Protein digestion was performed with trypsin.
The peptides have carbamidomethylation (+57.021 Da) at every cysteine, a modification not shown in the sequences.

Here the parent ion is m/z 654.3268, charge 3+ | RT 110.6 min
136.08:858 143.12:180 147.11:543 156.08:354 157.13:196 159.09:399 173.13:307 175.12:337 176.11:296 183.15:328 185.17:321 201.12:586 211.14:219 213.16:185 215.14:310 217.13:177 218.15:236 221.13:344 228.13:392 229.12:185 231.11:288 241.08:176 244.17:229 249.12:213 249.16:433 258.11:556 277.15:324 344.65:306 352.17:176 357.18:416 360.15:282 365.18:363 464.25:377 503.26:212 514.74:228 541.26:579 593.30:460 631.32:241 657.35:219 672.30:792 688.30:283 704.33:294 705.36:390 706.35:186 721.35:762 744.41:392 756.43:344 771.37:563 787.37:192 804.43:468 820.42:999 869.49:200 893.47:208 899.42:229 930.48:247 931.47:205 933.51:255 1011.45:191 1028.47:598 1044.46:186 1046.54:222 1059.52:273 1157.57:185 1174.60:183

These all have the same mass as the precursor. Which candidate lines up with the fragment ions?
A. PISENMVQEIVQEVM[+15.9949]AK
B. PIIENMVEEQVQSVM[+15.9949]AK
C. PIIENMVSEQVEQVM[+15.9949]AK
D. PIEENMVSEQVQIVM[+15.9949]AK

PISENMVQEIVQEVM[+15.9949]AK, candidate A.

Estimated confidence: firm
Marked peaks:
y1: 147.11
a2: 183.15
y2-NH3: 201.12
b2: 211.14
y2: 218.15
y6-H2O 2+: 352.17
VQE internal: 357.18
y3: 365.18
y4: 464.25
b5: 541.26
y5: 593.30
y6-CH4SO: 657.35
b6: 672.30
y6-NH3: 704.33
y6: 721.35
b7: 771.37
y7: 820.42
b8: 899.42
y8: 933.51
b9-NH3: 1011.45
b9: 1028.47
Looks chimeric with: FTEWIQSFLH, charge 2, m/z 654.33; its peaks: y1 156.08, b2 249.12, y4 503.26, y5 631.32, y6 744.41, y7 930.48, y8 1059.52